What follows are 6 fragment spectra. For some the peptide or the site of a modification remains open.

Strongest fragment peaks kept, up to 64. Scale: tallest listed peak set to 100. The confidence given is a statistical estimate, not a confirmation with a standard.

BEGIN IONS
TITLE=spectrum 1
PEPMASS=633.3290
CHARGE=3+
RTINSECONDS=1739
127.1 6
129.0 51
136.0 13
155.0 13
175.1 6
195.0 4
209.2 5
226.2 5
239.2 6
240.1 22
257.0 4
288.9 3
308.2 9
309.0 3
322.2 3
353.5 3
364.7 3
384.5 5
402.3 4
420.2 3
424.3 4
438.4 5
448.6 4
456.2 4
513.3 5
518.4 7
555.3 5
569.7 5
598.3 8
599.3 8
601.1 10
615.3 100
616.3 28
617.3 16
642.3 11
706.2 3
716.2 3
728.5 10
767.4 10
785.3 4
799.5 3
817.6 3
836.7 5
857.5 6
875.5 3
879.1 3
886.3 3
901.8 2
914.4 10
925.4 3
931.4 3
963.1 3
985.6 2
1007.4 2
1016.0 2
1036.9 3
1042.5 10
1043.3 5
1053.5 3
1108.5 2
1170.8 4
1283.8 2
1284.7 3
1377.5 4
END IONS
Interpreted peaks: 175.1 = y1; 518.4 = y5; 615.3 = y6; 308.2 = y6++; 728.5 = y7; 364.7 = y7++; 601.1 = y11++; 226.2 = b2; 456.2 = b4; 513.3 = b5; 785.3 = b8; 914.4 = b9; 1042.5 = b10; 1283.8 = b12; 642.3 = b12++; 598.3 = y6-NH3; 209.2 = b2-NH3; 767.4 = b8-H2O; 127.1 = a1; 155.0 = b1 or b3-H2O++; 616.3 = y6 iso1; 1043.3 = b10 iso1
Putative peptide: [Delta:H(2)C(2)]-KATEGQGSEQKIPGATNR 0.80

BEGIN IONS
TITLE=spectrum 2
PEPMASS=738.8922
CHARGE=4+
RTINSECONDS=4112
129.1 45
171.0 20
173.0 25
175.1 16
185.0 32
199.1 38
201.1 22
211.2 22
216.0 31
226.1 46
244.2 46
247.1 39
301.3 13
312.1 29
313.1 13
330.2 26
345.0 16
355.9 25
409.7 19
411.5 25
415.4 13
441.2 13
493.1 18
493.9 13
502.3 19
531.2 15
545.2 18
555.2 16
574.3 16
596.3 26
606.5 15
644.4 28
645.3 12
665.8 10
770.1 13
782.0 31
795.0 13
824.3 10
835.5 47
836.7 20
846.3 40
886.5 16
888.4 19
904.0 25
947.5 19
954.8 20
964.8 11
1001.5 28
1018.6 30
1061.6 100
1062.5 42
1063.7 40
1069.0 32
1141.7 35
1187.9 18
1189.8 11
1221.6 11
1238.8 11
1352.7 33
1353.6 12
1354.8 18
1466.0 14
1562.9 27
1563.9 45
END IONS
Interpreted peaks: 175.1 = y1; 606.5 = y4; 835.5 = y6; 1061.6 = y8; 531.2 = y8++; 1189.8 = y9; 1352.7 = y10; 1562.9 = y12; 782.0 = y12++; 846.3 = y13++; 244.2 = b2; 574.3 = b10++; 947.5 = y7-NH3; 226.1 = b2-H2O; 555.2 = b5-H2O; 216.0 = a2; 545.2 = a5; 1062.5 = y8 iso1; 1353.6 = y10 iso1
Putative peptide: NEESLVFVQTDKPIYKPEQTVK[Carbamidomethyl]FR 0.40

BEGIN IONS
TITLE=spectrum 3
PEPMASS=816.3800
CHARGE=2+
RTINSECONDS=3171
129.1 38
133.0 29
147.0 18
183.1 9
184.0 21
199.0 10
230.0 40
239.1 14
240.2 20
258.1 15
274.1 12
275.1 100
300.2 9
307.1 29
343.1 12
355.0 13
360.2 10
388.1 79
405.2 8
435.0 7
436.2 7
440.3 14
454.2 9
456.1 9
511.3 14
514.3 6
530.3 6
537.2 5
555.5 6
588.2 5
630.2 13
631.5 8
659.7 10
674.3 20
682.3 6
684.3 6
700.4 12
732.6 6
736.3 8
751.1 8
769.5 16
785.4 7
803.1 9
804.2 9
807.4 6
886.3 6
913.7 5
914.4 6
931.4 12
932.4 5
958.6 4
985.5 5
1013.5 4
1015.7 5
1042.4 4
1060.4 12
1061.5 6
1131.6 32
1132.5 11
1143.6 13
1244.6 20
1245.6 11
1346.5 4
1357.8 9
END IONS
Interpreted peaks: 147.0 = y1; 307.1 = y2; 454.2 = y3; 511.3 = y4; 674.3 = y5; 931.4 = y7; 1060.4 = y8; 1131.6 = y9; 1244.6 = y10; 1357.8 = y11; 736.3 = y12++; 275.1 = b2; 388.1 = b3; 958.6 = b8; 129.1 = y1-H2O; 436.2 = y3-H2O; 785.4 = y6-H2O; 914.4 = y7-NH3; 1042.4 = y8-H2O; 258.1 = b2-NH3; 684.3 = b6-NH3; 133.0 = a1; 360.2 = a3; 807.4 = precursor-H2O++; 932.4 = y7 iso1; 1061.5 = y8 iso1; 1132.5 = y9 iso1; 1245.6 = y10 iso1
Putative peptide: C[Carbamidomethyl]NLLAEKQ[Deamidated]YGFC[Carbamidomethyl]K 0.99

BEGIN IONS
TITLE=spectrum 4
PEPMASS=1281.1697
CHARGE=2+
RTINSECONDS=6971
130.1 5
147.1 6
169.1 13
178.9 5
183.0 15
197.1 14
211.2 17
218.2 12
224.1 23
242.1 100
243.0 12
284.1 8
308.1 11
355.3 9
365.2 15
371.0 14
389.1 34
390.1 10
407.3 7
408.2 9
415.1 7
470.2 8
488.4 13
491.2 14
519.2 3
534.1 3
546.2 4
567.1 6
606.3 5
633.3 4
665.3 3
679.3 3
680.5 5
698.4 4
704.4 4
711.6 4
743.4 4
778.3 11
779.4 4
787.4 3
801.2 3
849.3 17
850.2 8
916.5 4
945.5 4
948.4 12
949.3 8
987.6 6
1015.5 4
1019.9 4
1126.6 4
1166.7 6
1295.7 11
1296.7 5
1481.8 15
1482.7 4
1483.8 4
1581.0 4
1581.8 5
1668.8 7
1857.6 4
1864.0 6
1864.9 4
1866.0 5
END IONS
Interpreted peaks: 147.1 = y1; 218.2 = y2; 491.2 = y4; 606.3 = y5; 849.3 = y8; 948.4 = y9; 1166.7 = y11; 1295.7 = y12; 1481.8 = y14; 1864.0 = y18; 242.1 = b2; 389.1 = b3; 488.4 = b4; 698.4 = b6; 130.1 = y1-NH3; 224.1 = b2-H2O; 371.0 = b3-H2O; 470.2 = b4-H2O; 567.1 = b5-H2O; 680.5 = b6-H2O; 778.3 = y7 or b7-NH3; 390.1 = b3 iso1; 850.2 = y8 iso1; 949.3 = y9 iso1; 1296.7 = y12 iso1; 1482.7 = y14 iso1; 1864.9 = y18 iso1
Putative peptide: [Acetyl]-AQFVPLPVSVSVEFAVAATDC[Carbamidomethyl]IAK 0.85

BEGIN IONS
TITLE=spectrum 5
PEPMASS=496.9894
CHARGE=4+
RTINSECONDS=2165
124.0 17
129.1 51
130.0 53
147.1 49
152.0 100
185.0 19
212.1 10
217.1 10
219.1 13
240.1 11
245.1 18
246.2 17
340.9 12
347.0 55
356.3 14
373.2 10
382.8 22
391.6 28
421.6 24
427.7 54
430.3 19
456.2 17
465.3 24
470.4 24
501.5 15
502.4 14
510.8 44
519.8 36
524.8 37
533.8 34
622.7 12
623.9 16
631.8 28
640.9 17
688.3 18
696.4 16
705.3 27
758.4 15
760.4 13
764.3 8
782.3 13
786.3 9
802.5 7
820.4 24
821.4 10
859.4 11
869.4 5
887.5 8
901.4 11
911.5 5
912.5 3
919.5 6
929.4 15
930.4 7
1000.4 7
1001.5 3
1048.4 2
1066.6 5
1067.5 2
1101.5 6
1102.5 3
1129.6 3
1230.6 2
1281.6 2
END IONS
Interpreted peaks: 147.1 = y1; 246.2 = y2; 705.3 = y6; 820.4 = y7; 919.5 = y8; 782.3 = b6; 391.6 = b6++; 929.4 = b7; 465.3 = b7++; 1066.6 = b8; 533.8 = b8++; 356.3 = b8+++; 640.9 = b10++; 427.7 = b10+++; 129.1 = y1-H2O; 130.0 = y1-NH3; 430.3 = y4-H2O; 688.3 = y6-NH3; 519.8 = y9-H2O++; 764.3 = b6-H2O; 1048.4 = b8-H2O; 524.8 = b8-H2O++; 631.8 = b10-H2O++; 696.4 = b11-H2O++; 760.4 = b12-H2O++; 152.0 = a1; 347.0 = y3 or y9-H2O+++; 901.4 = a7 or y8-H2O; 821.4 = y7 iso1; 930.4 = b7 iso1; 1067.5 = b8 iso1
Putative peptide: [Acetyl]-HTTERDFHVDEQTTVK 0.85

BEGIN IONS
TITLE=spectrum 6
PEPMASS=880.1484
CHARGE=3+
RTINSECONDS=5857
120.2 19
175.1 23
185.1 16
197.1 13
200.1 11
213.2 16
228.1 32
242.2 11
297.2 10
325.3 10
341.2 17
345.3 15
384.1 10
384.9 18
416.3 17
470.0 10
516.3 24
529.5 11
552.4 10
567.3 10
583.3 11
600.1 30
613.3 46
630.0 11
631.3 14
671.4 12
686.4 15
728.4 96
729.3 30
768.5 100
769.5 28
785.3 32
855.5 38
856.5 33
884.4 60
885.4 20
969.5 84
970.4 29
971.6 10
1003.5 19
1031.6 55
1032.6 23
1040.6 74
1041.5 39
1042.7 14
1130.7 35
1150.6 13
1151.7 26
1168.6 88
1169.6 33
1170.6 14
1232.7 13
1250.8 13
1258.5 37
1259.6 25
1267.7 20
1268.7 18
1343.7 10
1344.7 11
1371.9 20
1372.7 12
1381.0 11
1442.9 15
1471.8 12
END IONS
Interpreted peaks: 175.1 = y1; 345.3 = y3; 416.3 = y4; 529.5 = y5; 671.4 = y7; 768.5 = y8; 384.9 = y8++; 855.5 = y9; 969.5 = y10; 1040.6 = y11; 1168.6 = y12; 1267.7 = y13; 613.3 = b5; 728.4 = b6; 785.3 = b7; 884.4 = b8; 1031.6 = b9; 516.3 = b9++; 1130.7 = b10; 1258.5 = b11; 630.0 = b11++; 686.4 = b12++; 1232.7 = b24++; 583.3 = y6-NH3; 242.2 = a2; 1003.5 = a9; 729.3 = b6 iso1; 769.5 = y8 iso1; 885.4 = b8 iso1; 970.4 = y10 iso1; 1032.6 = b9 iso1; 1041.5 = y11 iso1; 1169.6 = y12 iso1; 1259.6 = b11 iso1; 1268.7 = y13 iso1
Putative peptide: LRDIDN[Deamidated]GVFVQLVQANSPAALAGLR 0.98

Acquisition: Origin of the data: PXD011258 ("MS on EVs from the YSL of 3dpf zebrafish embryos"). Sample source (organism): Danio rerio. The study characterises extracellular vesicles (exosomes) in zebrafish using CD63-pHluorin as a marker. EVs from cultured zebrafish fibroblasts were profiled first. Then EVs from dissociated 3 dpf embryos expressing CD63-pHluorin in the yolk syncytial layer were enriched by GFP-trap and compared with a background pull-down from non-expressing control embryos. Protein digestion was performed with trypsin. Mass spectrometer LTQ Orbitrap, fragmentation HCD. The fragment scans are low resolution (about ±0.5 m/z).